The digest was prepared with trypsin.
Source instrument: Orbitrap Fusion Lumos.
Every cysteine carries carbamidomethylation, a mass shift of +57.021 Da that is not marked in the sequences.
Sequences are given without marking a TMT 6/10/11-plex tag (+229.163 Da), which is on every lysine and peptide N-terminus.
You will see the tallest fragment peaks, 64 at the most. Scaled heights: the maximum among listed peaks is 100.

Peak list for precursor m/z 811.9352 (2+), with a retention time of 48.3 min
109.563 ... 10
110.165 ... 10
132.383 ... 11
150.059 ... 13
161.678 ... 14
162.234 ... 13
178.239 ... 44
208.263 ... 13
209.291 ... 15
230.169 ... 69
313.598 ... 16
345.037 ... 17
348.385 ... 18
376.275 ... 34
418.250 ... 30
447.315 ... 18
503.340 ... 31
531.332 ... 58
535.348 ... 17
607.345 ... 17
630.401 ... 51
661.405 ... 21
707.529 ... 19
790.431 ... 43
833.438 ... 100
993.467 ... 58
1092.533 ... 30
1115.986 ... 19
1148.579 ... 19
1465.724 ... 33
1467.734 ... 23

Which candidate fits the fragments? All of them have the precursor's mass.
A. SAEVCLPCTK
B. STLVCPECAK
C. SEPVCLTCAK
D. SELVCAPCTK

STLVCPECAK (B). How many b and y ions match? 1 for A, 10 for B, 3 for C and 1 for D.

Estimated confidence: firm
Peak labels: 230.169: tag ion, 376.275: y(1)+, 418.250: b(2)+, 447.315: y(2)+, 503.340: a(3)+, 531.332: b(3)+, 607.345: y(3)+, 630.401: b(4)+, 790.431: b(5)+, 833.438: y(5)+, 993.467: y(6)+, 1092.533: y(7)+